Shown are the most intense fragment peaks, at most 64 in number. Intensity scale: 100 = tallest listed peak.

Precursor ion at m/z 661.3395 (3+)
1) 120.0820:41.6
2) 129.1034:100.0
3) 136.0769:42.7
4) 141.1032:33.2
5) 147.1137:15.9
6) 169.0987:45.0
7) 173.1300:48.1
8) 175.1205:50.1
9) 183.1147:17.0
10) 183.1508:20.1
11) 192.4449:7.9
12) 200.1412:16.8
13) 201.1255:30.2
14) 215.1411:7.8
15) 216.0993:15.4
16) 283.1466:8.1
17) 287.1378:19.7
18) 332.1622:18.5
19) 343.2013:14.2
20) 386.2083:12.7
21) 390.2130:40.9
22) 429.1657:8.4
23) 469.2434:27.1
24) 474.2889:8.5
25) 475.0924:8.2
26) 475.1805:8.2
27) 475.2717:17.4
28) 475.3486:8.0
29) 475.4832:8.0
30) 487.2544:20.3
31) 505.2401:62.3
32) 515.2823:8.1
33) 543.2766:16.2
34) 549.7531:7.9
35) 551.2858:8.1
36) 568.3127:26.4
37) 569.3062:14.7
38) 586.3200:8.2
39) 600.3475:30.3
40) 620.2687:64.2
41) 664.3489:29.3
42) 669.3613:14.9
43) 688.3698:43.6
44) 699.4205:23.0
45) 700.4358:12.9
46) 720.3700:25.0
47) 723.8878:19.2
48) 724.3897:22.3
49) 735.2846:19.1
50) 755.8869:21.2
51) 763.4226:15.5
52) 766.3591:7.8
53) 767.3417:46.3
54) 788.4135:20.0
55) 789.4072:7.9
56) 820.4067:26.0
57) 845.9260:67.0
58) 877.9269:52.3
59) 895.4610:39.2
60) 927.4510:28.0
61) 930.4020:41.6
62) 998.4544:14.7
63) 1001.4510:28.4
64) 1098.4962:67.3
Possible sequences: {"TVTNAVVTVPAYFNDSQR": "probable"}
Modified residues: none
Calculated mass: 1980.9905 Da
Precursor mass error: +3.1 ppm
Backbone bonds with an ion: 7 of 17
Order not fixed by the main ion series: T1-V2, T3-A5, V7-Y12, F13-N14, S16-Q17
Explained peaks:
1) 120.0820:41.6 <imm. F>
2) 129.1034:100.0 <?>
3) 136.0769:42.7 <imm. Y>
4) 141.1032:33.2 <?>
5) 147.1137:15.9 <?>
6) 169.0987:45.0 <?>
7) 173.1300:48.1 <a2>
8) 175.1205:50.1 <y1>
9) 183.1147:17.0 <b2-18>
10) 183.1508:20.1 <?>
11) 192.4449:7.9 <?>
12) 200.1412:16.8 <?>
13) 201.1255:30.2 <b2>
14) 215.1411:7.8 <?>
15) 216.0993:15.4 <?>
16) 283.1466:8.1 <?>
17) 287.1378:19.7 <int. TNA>
18) 332.1622:18.5 <int. PAY>
19) 343.2013:14.2 <?>
20) 386.2083:12.7 <int. VTNA>
21) 390.2130:40.9 <y3>
22) 429.1657:8.4 <?>
23) 469.2434:27.1 <b5-18>
24) 474.2889:8.5 <?>
25) 475.0924:8.2 <?>
26) 475.1805:8.2 <?>
27) 475.2717:17.4 <?>
28) 475.3486:8.0 <?>
29) 475.4832:8.0 <?>
30) 487.2544:20.3 <b5>
31) 505.2401:62.3 <y4>
32) 515.2823:8.1 <?>
33) 543.2766:16.2 <?>
34) 549.7531:7.9 <?>
35) 551.2858:8.1 <?>
36) 568.3127:26.4 <b6-18>
37) 569.3062:14.7 <?>
38) 586.3200:8.2 <b6>
39) 600.3475:30.3 <?>
40) 620.2687:64.2 <?>
41) 664.3489:29.3 <?>
42) 669.3613:14.9 <?>
43) 688.3698:43.6 <?>
44) 699.4205:23.0 <?>
45) 700.4358:12.9 <?>
46) 720.3700:25.0 <?>
47) 723.8878:19.2 <?>
48) 724.3897:22.3 <?>
49) 735.2846:19.1 <?>
50) 755.8869:21.2 <?>
51) 763.4226:15.5 <?>
52) 766.3591:7.8 <y6>
53) 767.3417:46.3 <?>
54) 788.4135:20.0 <?>
55) 789.4072:7.9 <?>
56) 820.4067:26.0 <?>
57) 845.9260:67.0 <?>
58) 877.9269:52.3 <?>
59) 895.4610:39.2 <?>
60) 927.4510:28.0 <?>
61) 930.4020:41.6 <?>
62) 998.4544:14.7 <?>
63) 1001.4510:28.4 <?>
64) 1098.4962:67.3 <?>

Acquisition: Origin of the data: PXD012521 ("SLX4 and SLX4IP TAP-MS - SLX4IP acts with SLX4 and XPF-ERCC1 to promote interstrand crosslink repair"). Source organism: Homo sapiens. Proteins were proteolysed with trypsin. The peptide ions were fragmented by HCD; the mass spectrometer was Q Exactive.